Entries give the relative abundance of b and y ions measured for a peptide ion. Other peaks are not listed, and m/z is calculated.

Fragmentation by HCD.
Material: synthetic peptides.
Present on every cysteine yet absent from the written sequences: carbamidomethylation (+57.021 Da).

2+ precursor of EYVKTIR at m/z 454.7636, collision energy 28
- 175.119		18 = y1
- 259.176		13 = y4++
- 288.203		15 = y2
- 293.113		53 = b2
- 308.711		29 = y5++
- 389.251		63 = y3
- 390.242		41 = y6++
- 517.346		100 = y4
- 520.277		6 = b4
- 616.414		90 = y5

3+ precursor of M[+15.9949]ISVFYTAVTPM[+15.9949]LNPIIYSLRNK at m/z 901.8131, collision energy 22
- 147.113		14 = y1
- 261.127		42 = b2
- 348.159		25 = b3
- 594.296		18 = b5
- 787.940		49 = y13++
- 838.464		54 = y14++
- 887.998		40 = y15++
- 923.516		26 = y16++
- 974.040		37 = y17++
- 1055.572		55 = y18++
- 1129.106		100 = y19++
- 1178.640		19 = y20++
- 1222.156		78 = y21++

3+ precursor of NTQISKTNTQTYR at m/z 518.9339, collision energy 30
- 175.119		17 = y1
- 216.098		36 = b2
- 338.182		19 = y2
- 344.156		16 = b3
- 439.230		41 = y3
- 457.241		5 = b4
- 506.265		32 = y8++
- 549.781		90 = y9++
- 567.289		30 = y4
- 606.323		100 = y10++
- 668.336		31 = y5
- 670.352		49 = y11++
- 720.876		14 = y12++
- 782.379		34 = y6
- 883.427		61 = y7
- 1011.522		10 = y8
- 1098.554		21 = y9

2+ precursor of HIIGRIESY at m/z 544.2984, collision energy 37
- 182.081		10 = y1
- 251.150		28 = b2
- 269.113		4 = y2
- 289.182		2 = b5++
- 364.234		2 = b3
- 398.156		1 = y3
- 410.245		1 = b7++
- 577.357		1 = b5
- 667.341		1 = y5
- 724.362		19 = y6
- 837.446		100 = y7
- 950.531		46 = y8